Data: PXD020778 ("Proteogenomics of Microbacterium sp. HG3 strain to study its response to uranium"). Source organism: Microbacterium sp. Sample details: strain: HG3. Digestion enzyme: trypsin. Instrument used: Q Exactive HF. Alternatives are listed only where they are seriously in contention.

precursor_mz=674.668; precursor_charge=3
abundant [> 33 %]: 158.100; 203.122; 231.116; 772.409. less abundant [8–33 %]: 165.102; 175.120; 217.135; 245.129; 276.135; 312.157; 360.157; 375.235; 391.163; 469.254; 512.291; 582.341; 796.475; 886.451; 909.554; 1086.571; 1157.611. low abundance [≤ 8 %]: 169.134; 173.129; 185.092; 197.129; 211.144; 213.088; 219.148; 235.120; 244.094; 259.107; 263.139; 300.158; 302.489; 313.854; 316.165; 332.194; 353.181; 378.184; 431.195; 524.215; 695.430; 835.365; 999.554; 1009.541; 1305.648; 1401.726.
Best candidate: MVFQDPFASLNPYHSIR
Estimated probability: 0.99
Modified residues: none | Formula: C93H136N24O25S | Monoisotopic mass: 2020.9829 Da | Bond coverage: 10 of 16 | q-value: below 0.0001 | Precursor neutral mass: 2020.982 Da
Peak labels: 175.12 is y1+ | 185.09 is internal DP-CO | 203.12 is a2+ | 213.09 is internal DP | 217.14 is internal PF-CO | 231.12 is b2+ | 244.09 is internal QD | 245.13 is internal PF | 276.14 is internal FQ | 316.17 is internal PFA | 360.16 is internal DPF | 375.24 is y3+ | 378.18 is b3+ | 391.16 is internal FQD | 431.20 is internal DPFA | 512.29 is y4+ | 772.41 is y6+ | 886.45 is y7+ | 1086.57 is y9+ | 1157.61 is y10+ | 1401.73 is y12+